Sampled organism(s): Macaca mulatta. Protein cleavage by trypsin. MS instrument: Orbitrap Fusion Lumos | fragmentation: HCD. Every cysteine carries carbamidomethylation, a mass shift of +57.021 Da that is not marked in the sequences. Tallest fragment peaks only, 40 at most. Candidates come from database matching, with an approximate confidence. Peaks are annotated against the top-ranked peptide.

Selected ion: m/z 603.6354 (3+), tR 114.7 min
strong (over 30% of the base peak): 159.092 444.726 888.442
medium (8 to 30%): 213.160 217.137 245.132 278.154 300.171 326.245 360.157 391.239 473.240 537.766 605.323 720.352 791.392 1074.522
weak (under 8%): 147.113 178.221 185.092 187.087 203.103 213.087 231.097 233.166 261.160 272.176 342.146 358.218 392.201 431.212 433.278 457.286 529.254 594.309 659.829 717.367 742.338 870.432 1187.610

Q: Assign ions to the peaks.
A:
147.113: y1 +K
433.278: y4 +ASK
605.323: y6 +GD
720.352: y7 +D
791.392: y8 +A
888.442: y9 +P
444.726: y9(2+)
1074.522: y10 +W
537.766: y10(2+)
1187.610: y11 +L
594.309: y11(2+)
659.829: y12(2+) +M
231.097: b2 +ET
870.432: y9-18
529.254: y10-17(2+)
213.087: b2-18
360.157: b3-18
473.240: b4-18
717.367: b6-18
203.103: a2
217.137: int(LM-28)
233.166: int(FL-28)
245.132: int(LM)
261.160: int(FL)
272.176: int(LW-28)
300.171: int(LW)
358.218: int(LML)
392.201: int(FLM)
431.212: int(MLW)
159.092: W immonium

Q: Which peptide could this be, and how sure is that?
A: ETFLMLWPADGDASKK
Certainty: 99%
Also possible: n/a

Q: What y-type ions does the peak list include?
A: y1, y4, y6, y7, y8, y9, y10, y11 and y12.

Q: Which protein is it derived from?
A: NTR domain-containing protein (EGK_10081, F7GQP7), residues 110 to 125; the same sequence is also encoded elsewhere (other genes: 1).